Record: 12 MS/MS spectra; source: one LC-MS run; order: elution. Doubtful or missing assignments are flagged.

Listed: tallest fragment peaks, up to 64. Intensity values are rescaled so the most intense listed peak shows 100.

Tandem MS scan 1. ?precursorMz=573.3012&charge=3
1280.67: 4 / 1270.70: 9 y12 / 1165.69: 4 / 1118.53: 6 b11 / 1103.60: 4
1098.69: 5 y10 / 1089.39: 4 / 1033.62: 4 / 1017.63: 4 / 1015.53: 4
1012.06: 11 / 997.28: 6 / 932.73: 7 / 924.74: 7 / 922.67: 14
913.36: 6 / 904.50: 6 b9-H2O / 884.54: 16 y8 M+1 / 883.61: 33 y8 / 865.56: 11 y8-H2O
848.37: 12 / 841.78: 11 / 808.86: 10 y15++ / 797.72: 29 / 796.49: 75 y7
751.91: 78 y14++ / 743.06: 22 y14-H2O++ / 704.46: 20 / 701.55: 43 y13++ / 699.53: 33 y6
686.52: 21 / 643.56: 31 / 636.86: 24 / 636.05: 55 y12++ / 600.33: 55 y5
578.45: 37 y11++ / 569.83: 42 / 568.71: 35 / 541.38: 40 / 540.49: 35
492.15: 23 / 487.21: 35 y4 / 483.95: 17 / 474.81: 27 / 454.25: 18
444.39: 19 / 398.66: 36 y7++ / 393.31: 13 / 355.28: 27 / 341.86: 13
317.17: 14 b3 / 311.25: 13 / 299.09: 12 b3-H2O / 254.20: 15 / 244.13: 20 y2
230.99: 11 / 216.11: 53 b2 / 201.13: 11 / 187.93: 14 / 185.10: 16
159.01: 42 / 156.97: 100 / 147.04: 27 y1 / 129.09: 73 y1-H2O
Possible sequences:
* TNTMN[Deamidated]GSKSPVISRPK	0.98

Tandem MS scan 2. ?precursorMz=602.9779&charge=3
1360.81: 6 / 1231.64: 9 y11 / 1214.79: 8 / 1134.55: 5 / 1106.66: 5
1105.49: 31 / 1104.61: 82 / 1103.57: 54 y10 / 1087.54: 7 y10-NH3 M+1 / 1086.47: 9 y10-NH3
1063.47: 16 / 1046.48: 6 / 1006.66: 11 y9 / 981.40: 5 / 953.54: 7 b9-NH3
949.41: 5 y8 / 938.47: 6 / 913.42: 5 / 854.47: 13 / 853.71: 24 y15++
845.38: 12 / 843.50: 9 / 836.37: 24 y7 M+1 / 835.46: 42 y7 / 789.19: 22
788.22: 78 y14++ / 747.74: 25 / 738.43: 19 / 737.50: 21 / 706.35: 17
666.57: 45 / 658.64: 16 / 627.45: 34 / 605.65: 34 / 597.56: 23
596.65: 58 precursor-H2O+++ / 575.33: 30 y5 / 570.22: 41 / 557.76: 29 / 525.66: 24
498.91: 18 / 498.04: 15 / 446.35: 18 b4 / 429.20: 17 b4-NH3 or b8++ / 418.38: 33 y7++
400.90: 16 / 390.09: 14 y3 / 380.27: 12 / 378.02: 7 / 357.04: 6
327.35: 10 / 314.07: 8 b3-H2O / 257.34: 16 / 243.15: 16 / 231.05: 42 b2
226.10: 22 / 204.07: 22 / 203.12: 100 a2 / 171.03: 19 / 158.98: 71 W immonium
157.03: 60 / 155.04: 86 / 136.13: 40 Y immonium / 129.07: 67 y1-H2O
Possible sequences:
* VMTNKKPGNPYANGWK with an M+2 precursor	0.98

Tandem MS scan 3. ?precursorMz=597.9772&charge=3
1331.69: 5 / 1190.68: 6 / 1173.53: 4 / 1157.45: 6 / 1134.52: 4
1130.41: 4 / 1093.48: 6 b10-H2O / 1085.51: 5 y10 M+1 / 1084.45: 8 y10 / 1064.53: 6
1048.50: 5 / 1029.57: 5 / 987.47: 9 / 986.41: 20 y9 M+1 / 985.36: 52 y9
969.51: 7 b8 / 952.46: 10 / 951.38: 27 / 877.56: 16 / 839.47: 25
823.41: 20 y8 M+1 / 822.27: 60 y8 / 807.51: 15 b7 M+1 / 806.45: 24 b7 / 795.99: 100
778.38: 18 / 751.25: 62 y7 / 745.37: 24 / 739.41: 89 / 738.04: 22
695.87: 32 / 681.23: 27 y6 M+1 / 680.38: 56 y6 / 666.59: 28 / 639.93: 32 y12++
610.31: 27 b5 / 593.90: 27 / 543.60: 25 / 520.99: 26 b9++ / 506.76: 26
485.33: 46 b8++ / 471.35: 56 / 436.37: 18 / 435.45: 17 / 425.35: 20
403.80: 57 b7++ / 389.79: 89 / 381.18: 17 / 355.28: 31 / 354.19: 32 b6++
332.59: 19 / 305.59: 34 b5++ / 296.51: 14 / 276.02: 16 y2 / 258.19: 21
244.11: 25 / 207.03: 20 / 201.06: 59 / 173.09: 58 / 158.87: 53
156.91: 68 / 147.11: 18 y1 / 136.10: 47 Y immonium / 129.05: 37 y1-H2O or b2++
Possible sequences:
* VRKEPPVYAAGSMEEK with an M+1 precursor	0.99

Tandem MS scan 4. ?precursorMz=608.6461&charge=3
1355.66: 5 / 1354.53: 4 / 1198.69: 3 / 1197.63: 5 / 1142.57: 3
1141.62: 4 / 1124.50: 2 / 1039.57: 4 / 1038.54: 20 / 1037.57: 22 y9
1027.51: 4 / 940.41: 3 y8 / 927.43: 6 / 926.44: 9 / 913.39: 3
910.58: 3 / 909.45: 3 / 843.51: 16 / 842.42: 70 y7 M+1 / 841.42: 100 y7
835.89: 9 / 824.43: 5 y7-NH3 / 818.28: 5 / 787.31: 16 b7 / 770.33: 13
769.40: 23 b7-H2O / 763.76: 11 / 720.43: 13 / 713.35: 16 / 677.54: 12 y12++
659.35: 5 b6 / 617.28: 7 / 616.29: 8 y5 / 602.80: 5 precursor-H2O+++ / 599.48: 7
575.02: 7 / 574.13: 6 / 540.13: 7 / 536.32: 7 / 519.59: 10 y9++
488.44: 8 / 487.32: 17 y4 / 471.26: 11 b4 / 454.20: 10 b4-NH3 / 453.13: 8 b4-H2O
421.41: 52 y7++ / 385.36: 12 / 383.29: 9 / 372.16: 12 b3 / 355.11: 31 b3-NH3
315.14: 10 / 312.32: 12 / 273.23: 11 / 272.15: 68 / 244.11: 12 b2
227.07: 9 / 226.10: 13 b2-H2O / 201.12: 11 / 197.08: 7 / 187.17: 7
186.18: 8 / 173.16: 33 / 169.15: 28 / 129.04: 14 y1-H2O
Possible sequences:
* QN[Deamidated]QVSTQPVPQEPSRK	0.75
* Q[Deamidated]NQVSTQPVPQEPSRK	0.20
Positional isomers that this scan does not fully resolve.

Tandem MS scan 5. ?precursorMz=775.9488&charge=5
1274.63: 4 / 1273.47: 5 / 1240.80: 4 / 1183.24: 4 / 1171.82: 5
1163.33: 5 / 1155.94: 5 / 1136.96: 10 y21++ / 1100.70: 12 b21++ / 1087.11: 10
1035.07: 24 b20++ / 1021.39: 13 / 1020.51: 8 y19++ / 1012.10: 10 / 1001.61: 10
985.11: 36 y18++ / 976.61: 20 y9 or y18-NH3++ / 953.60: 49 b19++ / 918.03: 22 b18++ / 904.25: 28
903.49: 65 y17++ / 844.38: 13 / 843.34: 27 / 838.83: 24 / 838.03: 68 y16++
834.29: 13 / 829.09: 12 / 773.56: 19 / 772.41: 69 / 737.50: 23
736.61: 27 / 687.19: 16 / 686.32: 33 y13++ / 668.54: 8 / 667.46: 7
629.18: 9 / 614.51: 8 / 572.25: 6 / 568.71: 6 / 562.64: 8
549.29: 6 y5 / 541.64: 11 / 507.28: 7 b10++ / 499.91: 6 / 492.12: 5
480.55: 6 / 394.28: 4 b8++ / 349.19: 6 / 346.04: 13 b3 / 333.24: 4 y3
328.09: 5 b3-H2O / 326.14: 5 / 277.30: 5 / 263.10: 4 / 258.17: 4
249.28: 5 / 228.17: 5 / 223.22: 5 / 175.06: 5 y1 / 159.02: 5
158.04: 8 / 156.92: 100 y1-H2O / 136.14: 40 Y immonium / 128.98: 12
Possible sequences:
* AHHPLSGSPEENSSTATMAYMMATPARAEPSNSEASR with an M+2 precursor	0.75
* AHHPLSGSPEEN[Deamidated]SSTATMAYMMATPARAEPSNSEASR with an M+1 precursor	0.20
Deamidation and a 13C precursor both add about 1 Da.

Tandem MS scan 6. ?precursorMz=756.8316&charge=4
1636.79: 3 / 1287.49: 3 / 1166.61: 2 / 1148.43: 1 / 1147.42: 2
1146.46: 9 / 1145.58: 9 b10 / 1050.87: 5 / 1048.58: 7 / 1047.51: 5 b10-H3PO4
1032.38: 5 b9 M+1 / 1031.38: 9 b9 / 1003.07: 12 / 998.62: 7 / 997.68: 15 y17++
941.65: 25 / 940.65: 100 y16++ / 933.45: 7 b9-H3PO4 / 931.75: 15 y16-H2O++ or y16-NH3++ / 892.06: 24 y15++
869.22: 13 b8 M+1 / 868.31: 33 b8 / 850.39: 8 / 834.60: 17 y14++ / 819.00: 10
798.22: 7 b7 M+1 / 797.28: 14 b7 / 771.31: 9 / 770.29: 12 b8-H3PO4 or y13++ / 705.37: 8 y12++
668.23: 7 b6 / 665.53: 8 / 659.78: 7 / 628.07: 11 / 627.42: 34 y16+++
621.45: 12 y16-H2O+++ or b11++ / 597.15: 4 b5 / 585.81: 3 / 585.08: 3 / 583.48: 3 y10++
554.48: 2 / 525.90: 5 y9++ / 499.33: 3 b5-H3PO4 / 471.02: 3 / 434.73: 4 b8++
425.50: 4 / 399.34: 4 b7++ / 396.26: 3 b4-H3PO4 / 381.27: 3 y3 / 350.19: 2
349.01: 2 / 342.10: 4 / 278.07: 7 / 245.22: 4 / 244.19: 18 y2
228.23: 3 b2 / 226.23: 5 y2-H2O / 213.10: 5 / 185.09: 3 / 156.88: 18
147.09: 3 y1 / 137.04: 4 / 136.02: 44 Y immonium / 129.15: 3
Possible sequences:
* RAS[Phospho]VCAEAYNPDEEEDDAESRIIHPK	0.95

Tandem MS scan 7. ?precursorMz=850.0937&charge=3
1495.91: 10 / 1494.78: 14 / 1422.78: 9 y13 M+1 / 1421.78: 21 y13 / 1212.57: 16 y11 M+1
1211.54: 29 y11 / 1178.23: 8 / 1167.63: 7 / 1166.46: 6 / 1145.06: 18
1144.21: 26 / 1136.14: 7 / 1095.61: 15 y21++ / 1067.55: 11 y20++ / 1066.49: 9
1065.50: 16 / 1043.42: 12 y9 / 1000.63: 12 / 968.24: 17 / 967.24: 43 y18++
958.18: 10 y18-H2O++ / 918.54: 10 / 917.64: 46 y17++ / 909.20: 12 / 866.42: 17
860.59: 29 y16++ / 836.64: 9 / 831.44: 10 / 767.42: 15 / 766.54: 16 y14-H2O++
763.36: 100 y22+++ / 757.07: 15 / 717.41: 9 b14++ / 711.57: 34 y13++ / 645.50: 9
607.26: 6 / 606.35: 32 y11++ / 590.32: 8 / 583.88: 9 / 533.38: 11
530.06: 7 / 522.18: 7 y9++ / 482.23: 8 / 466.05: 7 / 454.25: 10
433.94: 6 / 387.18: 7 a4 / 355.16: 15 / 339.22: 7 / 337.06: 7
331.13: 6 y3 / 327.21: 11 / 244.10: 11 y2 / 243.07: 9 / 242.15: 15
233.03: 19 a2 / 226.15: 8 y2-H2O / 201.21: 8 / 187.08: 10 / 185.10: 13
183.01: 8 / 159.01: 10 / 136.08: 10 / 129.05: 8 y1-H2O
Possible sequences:
* EMPGSLVNGLQPLPAHQENGFSPK with an M+1 precursor	0.98

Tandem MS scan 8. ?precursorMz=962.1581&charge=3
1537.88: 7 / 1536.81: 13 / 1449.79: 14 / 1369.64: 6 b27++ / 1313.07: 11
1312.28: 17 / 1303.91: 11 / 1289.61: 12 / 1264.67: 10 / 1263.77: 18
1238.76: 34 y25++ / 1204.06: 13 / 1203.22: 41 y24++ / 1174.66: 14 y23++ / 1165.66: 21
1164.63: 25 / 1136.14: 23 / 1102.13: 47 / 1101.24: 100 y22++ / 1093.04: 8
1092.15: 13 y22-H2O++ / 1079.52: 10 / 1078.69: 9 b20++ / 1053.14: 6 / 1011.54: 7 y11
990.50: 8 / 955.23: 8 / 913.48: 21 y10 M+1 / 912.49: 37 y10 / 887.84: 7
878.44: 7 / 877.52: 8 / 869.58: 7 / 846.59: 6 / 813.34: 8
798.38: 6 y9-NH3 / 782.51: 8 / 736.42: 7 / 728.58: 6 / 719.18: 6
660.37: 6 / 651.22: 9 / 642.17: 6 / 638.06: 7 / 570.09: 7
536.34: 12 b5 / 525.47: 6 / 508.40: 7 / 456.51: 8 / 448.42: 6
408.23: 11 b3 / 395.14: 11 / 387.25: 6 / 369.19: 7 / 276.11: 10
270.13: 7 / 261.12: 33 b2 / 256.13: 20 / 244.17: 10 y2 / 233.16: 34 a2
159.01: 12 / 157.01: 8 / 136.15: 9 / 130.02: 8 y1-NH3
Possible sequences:
* FLFAGFPGTFSLQDKESVPSASPAGTPK with an M+1 precursor	0.90

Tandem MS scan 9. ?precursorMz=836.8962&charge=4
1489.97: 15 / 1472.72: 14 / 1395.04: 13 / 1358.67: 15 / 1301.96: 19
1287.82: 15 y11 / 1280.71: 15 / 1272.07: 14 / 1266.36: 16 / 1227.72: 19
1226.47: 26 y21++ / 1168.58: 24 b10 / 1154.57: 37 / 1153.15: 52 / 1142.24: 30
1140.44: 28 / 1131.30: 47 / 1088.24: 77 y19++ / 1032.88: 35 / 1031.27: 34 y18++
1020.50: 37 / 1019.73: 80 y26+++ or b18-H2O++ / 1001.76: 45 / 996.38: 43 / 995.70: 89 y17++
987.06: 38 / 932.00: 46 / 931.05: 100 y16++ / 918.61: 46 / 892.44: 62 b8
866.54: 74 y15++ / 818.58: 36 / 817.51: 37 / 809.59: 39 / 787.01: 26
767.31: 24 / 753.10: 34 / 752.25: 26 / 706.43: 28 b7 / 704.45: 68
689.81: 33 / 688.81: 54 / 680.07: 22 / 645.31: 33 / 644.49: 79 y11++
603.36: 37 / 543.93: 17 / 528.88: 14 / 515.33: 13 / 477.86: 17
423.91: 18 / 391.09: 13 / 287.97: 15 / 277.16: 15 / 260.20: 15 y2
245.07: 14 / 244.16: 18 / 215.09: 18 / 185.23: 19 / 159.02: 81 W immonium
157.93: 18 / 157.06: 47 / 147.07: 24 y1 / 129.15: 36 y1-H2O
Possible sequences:
* KASAFNSWFENAEEDLTDPVRCNSLEEIK with an M+2 precursor	0.85

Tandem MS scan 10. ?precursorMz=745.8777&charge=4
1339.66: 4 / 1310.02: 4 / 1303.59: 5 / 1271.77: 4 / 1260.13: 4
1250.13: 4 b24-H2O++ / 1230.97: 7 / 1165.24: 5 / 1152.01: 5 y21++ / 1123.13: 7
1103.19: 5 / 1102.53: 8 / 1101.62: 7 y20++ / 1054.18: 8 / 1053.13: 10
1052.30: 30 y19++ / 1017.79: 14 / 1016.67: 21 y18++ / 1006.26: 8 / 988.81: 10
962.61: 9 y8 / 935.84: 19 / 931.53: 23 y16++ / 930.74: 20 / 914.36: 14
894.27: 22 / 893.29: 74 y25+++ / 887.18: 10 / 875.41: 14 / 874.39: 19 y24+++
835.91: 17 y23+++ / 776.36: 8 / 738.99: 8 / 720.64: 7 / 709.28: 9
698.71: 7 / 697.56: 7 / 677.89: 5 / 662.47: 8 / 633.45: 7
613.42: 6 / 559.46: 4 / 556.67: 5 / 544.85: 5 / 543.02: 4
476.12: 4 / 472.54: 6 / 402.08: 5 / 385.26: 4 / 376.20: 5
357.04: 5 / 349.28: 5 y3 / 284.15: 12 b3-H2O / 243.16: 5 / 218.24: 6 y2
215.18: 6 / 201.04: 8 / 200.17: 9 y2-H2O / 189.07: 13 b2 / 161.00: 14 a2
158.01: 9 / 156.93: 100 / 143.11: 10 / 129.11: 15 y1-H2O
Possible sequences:
* STLGDSDTVAGLEKELSNAKEELELMAK with an M+2 precursor	0.90

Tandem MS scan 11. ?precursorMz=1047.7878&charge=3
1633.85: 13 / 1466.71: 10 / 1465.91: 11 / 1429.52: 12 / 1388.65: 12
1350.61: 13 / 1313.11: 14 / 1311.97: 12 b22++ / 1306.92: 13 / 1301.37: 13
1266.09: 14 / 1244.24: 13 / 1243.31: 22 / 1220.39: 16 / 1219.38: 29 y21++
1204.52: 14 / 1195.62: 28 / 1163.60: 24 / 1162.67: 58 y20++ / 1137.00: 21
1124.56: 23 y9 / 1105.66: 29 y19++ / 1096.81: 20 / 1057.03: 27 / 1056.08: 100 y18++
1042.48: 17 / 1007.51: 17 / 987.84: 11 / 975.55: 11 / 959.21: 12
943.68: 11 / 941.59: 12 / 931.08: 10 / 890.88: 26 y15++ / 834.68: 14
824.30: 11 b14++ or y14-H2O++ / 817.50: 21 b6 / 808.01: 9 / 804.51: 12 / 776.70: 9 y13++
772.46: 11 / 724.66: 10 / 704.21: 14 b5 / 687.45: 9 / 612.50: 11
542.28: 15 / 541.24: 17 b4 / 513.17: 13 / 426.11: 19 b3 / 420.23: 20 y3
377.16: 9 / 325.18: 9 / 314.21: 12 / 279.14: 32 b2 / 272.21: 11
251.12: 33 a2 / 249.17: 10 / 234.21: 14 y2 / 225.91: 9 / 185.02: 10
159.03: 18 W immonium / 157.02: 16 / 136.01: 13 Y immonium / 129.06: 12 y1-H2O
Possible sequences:
* DYFDYINVGSWDNGELKMDDDEVWSK with an M+1 precursor	0.98

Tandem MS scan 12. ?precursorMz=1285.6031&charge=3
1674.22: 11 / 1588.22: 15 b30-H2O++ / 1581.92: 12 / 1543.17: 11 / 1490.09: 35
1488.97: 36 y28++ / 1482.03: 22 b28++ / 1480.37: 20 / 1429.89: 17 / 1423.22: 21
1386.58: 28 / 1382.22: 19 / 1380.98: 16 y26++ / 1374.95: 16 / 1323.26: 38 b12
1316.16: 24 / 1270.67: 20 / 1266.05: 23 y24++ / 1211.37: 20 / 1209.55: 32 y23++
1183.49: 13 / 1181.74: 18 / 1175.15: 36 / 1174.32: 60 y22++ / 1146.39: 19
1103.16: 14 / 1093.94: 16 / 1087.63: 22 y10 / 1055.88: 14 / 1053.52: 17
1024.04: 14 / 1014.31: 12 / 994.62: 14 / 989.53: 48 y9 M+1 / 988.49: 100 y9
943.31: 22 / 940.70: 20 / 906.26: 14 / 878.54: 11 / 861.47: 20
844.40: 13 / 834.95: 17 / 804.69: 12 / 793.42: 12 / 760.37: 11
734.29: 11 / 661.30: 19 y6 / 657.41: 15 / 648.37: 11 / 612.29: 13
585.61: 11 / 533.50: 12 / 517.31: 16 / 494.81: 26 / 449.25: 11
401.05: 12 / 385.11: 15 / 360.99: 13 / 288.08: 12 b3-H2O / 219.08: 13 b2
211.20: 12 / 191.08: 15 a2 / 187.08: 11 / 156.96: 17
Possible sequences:
* SMSMNDLVQSMVLAGGQWTGSTENLEVPDDISTGKR with an M+1 precursor	0.80
* SMSMNDLVQSMVLAGGQWTGSTEN[Deamidated]LEVPDDISTGKR	0.05
Deamidation and a 13C precursor both add about 1 Da.

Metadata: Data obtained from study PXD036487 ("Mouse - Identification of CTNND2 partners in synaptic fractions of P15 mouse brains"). This sample is of Mus musculus origin. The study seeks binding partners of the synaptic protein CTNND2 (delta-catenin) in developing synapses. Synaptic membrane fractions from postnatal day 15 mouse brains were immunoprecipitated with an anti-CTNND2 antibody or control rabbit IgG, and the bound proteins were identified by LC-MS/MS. Experimental condition: strain: Swiss; material: brain synaptic membrane fraction; time: postnatal day 15. Protease for the digest: trypsin. Which instrument and fragmentation? Orbitrap Fusion and HCD. Fragment m/z values are accurate only to about 0.5.